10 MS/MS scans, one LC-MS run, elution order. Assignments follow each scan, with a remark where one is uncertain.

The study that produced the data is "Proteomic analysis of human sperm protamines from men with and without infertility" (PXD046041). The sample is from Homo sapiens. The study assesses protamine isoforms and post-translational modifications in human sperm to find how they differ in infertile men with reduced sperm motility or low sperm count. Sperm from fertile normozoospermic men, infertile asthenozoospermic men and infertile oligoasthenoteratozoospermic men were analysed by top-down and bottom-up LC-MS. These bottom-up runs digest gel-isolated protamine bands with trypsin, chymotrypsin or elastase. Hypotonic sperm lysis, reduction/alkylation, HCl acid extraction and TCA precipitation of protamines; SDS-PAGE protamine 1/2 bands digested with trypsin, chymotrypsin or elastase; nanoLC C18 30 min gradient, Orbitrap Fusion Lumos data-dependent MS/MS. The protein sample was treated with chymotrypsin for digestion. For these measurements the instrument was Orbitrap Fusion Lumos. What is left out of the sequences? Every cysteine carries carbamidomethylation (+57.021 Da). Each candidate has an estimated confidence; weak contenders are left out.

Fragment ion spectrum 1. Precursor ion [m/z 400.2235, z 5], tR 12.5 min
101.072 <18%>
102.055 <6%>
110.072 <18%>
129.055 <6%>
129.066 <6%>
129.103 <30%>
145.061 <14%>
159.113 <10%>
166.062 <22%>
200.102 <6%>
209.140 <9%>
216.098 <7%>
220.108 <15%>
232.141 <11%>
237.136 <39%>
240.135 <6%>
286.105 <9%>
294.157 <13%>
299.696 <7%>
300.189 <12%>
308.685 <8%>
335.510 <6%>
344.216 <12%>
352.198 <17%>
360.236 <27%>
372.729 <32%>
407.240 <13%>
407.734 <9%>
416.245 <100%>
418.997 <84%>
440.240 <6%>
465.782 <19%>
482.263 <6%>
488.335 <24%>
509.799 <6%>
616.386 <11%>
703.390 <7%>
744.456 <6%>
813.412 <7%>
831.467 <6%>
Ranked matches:
1. VHGLSKEQTSVSGAQKGRK (0.99)
Modified residues: none
Error: -0.1 ppm
Bonds covered: 11 of 18
Species: Homo sapiens
Cleavage: one end was not made by the enzyme
Assigned peaks: 101.072 (imm. Q); 102.055 (imm. E); 110.072 (imm. H); 129.066 (internal-GA); 129.103 (y1-H2O+); 145.061 (internal-SG); 200.102 (internal-AQ); 209.140 (a2+); 216.098 (internal-SGA); 237.136 (b2+); 294.157 (b3+); 300.189 (y5-NH3++); 344.216 (y6++); 360.236 (y3+); 372.729 (y7++); 407.240 (b4+); 407.734 (y8-NH3++); 416.245 (y8++); 440.240 (b8++); 465.782 (y9++); 482.263 (b9-NH3++); 488.335 (y4+); 616.386 (y5+); 744.456 (y7+); 831.467 (y8+)

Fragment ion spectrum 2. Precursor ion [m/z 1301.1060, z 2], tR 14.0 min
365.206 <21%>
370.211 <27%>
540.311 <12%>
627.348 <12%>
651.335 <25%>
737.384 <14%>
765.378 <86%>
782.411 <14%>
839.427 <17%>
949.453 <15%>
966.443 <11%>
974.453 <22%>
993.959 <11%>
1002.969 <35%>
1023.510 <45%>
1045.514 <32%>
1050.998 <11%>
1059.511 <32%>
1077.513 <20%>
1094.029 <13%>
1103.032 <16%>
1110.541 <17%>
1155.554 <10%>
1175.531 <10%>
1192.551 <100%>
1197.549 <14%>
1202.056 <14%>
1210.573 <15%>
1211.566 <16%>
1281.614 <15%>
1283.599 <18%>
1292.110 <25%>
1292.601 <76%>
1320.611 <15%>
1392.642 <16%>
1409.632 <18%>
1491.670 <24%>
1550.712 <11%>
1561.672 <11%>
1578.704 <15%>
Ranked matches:
1. AHRGTQNPSQDQGNSPSGKGISSQY (0.99)
Modified residues: none
Error: +0.4 ppm
Bonds covered: 16 of 24
Species: Homo sapiens
Cleavage: one end was not made by the enzyme
Assigned peaks: 365.206 (b3+); 370.211 (internal-PSGK); 540.311 (internal-PSGKGI); 651.335 (b6+); 737.384 (a7+); 765.378 (b7+); 782.411 (y7+); 839.427 (y8+); 949.453 (b9+); 974.453 (b19++); 993.959 (b20-H2O++); 1002.969 (b20++); 1023.510 (y10+); 1050.998 (b21-NH3++); 1059.511 (b21++); 1077.513 (b10+); 1094.029 (b22-H2O++); 1103.032 (b22++); 1110.541 (y11+); 1175.531 (b11-NH3+); 1192.551 (b11+); 1202.056 (b24-NH3++); 1210.573 (b24++); 1281.614 (y13+); 1292.110 (p-H2O++); 1292.601 (p-NH3++); 1320.611 (b12+); 1392.642 (y14-NH3+); 1491.670 (b14+); 1550.712 (a15+); 1561.672 (b15-NH3+); 1578.704 (b15+)

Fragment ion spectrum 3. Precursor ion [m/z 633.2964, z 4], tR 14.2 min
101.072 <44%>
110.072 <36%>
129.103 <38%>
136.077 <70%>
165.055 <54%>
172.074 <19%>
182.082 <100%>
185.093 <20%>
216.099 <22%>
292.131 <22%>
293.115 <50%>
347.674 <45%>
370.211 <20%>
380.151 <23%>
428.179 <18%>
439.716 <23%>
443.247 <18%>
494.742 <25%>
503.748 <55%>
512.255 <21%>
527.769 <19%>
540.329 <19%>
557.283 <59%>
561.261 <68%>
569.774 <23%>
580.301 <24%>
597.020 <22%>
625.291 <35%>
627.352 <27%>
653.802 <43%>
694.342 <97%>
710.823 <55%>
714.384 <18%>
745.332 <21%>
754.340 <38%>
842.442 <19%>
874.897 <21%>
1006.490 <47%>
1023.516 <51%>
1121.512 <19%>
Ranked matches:
1. HRGTQNPSQDQGNSPSGKGISSQY (0.90)
Modified residues: none
Error: -1.1 ppm
Bonds covered: 11 of 23
Species: Homo sapiens
Cleavage: one end was not made by the enzyme
Assigned peaks: 101.072 (imm. Q); 110.072 (imm. H); 136.077 (imm. Y); 172.074 (internal-GN); 182.082 (y1+); 185.093 (internal-PS); 216.099 (internal-SQ); 292.131 (y2-H2O+); 293.115 (y2-NH3+); 347.674 (b6++); 370.211 (internal-PSGK); 380.151 (y3-NH3+); 428.179 (internal-PSQD); 439.716 (b8++); 494.742 (b9-H2O++); 503.748 (b9++); 561.261 (b10++); 580.301 (b5+); 625.291 (b11++); 653.802 (b12++); 694.342 (b6+); 710.823 (b13++); 745.332 (b14-H2O++); 754.340 (b14++); 874.897 (b17++); 1006.490 (b9+); 1023.516 (y10+); 1121.512 (b10+)

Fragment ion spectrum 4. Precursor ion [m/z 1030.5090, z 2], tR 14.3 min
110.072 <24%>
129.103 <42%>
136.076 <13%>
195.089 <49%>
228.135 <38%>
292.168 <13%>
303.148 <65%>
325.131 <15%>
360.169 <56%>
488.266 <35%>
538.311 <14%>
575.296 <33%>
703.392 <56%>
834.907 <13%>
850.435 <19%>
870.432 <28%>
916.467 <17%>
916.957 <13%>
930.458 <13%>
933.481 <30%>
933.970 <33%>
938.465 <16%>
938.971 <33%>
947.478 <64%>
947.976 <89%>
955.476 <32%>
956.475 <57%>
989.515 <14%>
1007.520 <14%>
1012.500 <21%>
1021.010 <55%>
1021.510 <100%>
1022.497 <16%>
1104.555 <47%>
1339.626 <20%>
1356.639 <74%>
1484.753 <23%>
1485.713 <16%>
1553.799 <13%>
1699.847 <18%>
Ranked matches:
1. LNYKQEGRDHDKSKGHF picked at isotope +1 (0.99)
Modified residues: none
Bonds covered: 10 of 16
Species: Homo sapiens
Assigned peaks: 110.072 (imm. H); 136.076 (imm. Y); 195.089 (internal-GH); 228.135 (b2+); 292.168 (internal-YK); 303.148 (y2+); 360.169 (y3+); 488.266 (y4+); 575.296 (y5+); 703.392 (y6+); 834.907 (y14++); 850.435 (b14++); 870.432 (b15-NH3++); 916.467 (y15++); 916.957 (y15++ iso1); 938.465 (y8-NH3+); 938.971 (b16-NH3++); 947.478 (b16++); 947.976 (b16++ iso1); 955.476 (y8+); 956.475 (y8+ iso1); 989.515 (b8+); 1021.010 (p-H2O++); 1021.510 (p-NH3++); 1104.555 (b9+); 1339.626 (b11-NH3+); 1356.639 (b11+); 1484.753 (b12+); 1699.847 (b14+)

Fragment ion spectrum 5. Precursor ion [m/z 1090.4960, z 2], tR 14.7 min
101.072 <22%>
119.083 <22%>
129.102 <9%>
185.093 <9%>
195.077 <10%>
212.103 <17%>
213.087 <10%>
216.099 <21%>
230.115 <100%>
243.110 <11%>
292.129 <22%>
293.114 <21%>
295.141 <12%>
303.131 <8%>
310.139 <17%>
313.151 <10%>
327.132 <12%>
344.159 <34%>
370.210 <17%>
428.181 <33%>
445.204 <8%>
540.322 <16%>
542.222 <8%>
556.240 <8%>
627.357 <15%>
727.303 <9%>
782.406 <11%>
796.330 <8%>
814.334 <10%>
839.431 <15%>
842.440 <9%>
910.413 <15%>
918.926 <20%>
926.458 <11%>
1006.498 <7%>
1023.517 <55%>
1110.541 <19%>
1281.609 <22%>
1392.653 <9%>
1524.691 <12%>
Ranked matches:
1. TQNPSQDQGNSPSGKGISSQY (0.99)
Modified residues: none
Error: -0.1 ppm
Bonds covered: 10 of 20
Species: Homo sapiens
Cleavage: one end was not made by the enzyme
Assigned peaks: 101.072 (imm. Q); 185.093 (internal-PS); 212.103 (b2-H2O+); 213.087 (b2-NH3+); 216.099 (internal-SQ); 230.115 (b2+); 243.110 (internal-QN); 292.129 (y2-H2O+); 293.114 (y2-NH3+); 295.141 (internal-PSQ-H2O); 303.131 (internal-SSQ); 310.139 (y2+); 313.151 (internal-PSQ); 327.132 (b3-NH3+); 344.159 (b3+); 370.210 (internal-PSGK); 428.181 (internal-PSQD); 540.322 (internal-PSGKGI); 556.240 (internal-PSQDQ); 782.406 (y7+); 839.431 (y8+); 910.413 (y18-NH3++); 918.926 (y18++); 926.458 (y9+); 1006.498 (y10-NH3+); 1023.517 (y10+); 1110.541 (y11+); 1281.609 (y13+); 1392.653 (y14-NH3+); 1524.691 (y15+)

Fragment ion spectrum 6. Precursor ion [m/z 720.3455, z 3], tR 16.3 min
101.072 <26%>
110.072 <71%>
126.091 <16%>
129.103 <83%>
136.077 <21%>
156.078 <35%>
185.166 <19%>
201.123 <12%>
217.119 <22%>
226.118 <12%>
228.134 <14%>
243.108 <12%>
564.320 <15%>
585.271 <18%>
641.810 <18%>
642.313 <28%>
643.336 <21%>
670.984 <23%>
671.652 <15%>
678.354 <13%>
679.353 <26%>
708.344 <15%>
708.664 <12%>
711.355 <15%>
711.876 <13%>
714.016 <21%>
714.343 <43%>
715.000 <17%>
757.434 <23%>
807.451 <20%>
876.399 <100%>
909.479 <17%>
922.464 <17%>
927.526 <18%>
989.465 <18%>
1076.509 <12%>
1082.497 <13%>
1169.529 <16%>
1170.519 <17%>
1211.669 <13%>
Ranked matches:
1. NQARGSFDISCDKDNKRF picked at isotope +1 (0.90)
Modified residues: only the fixed ones
Bonds covered: 8 of 17
Species: Homo sapiens
Assigned peaks: 101.072 (imm. Q); 243.108 (b2+); 564.320 (y4+); 585.271 (y9++); 641.810 (y10++); 642.313 (y10++ iso1); 679.353 (y5+); 714.016 (p-H2O+++); 714.343 (p-NH3+++); 807.451 (y6+); 876.399 (b8+); 922.464 (y7+); 989.465 (b9+); 1076.509 (b10+); 1082.497 (y8+); 1169.529 (y9+); 1170.519 (y9+ iso1)

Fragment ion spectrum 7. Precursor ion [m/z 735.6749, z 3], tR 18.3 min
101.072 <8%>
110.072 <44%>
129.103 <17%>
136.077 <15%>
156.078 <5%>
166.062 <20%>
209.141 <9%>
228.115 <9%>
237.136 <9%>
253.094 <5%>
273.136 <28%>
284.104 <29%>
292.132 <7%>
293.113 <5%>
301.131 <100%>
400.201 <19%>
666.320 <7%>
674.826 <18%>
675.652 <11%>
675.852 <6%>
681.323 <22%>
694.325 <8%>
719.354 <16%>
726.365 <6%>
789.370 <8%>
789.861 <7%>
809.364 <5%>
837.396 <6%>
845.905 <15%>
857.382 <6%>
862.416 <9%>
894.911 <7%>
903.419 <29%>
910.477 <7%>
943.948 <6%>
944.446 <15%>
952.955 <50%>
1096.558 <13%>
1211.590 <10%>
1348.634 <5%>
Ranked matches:
1. YHVDINDHDWTRKSQQY (0.99)
Modified residues: none
Error: -0.3 ppm
Bonds covered: 9 of 16
Species: Homo sapiens
Cleavage: one end was not made by the enzyme
Assigned peaks: 101.072 (imm. Q); 110.072 (imm. H); 136.077 (imm. Y); 209.141 (internal-HV-CO); 237.136 (internal-HV); 253.094 (internal-DH); 273.136 (a2+); 292.132 (y2-H2O+); 293.113 (y2-NH3+); 301.131 (b2+); 400.201 (b3+); 666.320 (y10-NH3++); 674.826 (y10++); 681.323 (y16+++); 789.370 (y12++); 789.861 (y12++ iso1); 837.396 (y13-NH3++); 845.905 (y13++); 857.382 (b7+); 894.911 (y14-NH3++); 903.419 (y14++); 910.477 (y7+); 943.948 (y15-H2O++); 944.446 (y15-NH3++); 952.955 (y15++); 1096.558 (y8+); 1211.590 (y9+); 1348.634 (y10+)

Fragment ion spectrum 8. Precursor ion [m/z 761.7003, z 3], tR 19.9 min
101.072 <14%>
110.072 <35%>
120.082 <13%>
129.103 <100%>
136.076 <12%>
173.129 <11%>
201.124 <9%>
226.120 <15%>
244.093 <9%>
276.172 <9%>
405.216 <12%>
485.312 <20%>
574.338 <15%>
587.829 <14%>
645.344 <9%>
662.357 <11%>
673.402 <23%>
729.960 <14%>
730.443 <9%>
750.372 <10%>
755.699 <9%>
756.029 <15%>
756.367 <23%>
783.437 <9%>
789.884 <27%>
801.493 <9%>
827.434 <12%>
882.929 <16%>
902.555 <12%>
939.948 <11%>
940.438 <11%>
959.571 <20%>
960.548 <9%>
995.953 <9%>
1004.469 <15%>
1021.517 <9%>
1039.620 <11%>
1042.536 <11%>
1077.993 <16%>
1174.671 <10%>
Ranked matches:
1. KFEN(+0.98)WGACDGGTGTKVRQGTL (0.40)
2. something unlisted (0.60)
Assigned peaks: 101.072 (imm. Q); 120.082 (imm. F); 276.172 (b2+); 405.216 (b3+); 574.338 (y5+); 587.829 (y12++); 645.344 (y13++); 673.402 (y6+); 755.699 (p-H2O+++); 756.029 (p-NH3+++); 756.367 (p-NH3+++ iso1); 801.493 (y7+); 902.555 (y8+); 939.948 (y18++); 940.438 (y18++ iso1); 959.571 (y9+); 995.953 (y19-NH3++); 1004.469 (y19++); 1077.993 (y20++); 1174.671 (y12+)

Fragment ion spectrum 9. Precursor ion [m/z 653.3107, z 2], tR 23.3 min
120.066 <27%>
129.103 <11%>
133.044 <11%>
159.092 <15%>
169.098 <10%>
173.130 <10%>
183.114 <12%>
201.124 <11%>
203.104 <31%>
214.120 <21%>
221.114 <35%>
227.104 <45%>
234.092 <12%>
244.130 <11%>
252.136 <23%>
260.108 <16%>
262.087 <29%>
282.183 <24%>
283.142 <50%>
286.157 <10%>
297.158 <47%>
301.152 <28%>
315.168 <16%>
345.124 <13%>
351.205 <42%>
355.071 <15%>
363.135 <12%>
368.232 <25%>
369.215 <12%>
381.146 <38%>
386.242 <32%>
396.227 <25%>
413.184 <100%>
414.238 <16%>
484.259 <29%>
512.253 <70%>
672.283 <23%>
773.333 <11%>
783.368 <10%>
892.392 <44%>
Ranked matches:
1. GGVSLPEWVCTT (0.99)
Modified residues: only the fixed ones
Error: -0.2 ppm
Bonds covered: 6 of 11
Species: Bos taurus
Cleavage: one end was not made by the enzyme
Assigned peaks: 120.066 (y1+); 133.044 (imm. C(cam)); 159.092 (imm. W); 203.104 (y2-H2O+); 214.120 (b3+); 221.114 (y2+); 244.130 (internal-GVS); 283.142 (b4-H2O+); 301.152 (b4+); 363.135 (y3-H2O+); 381.146 (y3+); 386.242 (a5+); 396.227 (b5-H2O+); 413.184 (internal-PEW); 414.238 (b5+); 512.253 (internal-PEWV); 672.283 (internal-PEWVC); 773.333 (internal-PEWVCT); 892.392 (y7+)

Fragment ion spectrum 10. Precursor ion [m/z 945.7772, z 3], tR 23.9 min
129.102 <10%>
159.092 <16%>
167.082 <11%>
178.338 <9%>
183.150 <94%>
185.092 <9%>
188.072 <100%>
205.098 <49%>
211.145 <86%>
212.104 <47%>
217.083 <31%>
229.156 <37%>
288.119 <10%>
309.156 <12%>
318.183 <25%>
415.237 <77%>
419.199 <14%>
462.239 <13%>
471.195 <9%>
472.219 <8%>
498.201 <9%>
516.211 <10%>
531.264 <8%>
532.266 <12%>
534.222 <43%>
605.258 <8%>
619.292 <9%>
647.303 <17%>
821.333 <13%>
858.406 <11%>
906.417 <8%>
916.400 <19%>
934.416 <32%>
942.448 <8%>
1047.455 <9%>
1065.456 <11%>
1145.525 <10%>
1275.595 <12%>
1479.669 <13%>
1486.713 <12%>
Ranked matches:
1. TDAPSFSDIPNPIGSENSEKTTMPLW picked at isotope +1 (0.90)
Modified residues: none
Bonds covered: 9 of 25
Species: Bos taurus
Assigned peaks: 159.092 (imm. W); 205.098 (y1+); 217.083 (b2+); 288.119 (b3+); 309.156 (internal-PNP); 318.183 (y2+); 415.237 (y3+); 419.199 (internal-PSFS); 462.239 (internal-KTTM); 534.222 (internal-PSFSD); 647.303 (internal-PSFSDI); 821.333 (b8+); 906.417 (a9+); 916.400 (b9-H2O+); 934.416 (b9+); 942.448 (y17-NH3++); 1145.525 (b11+); 1479.669 (y13+)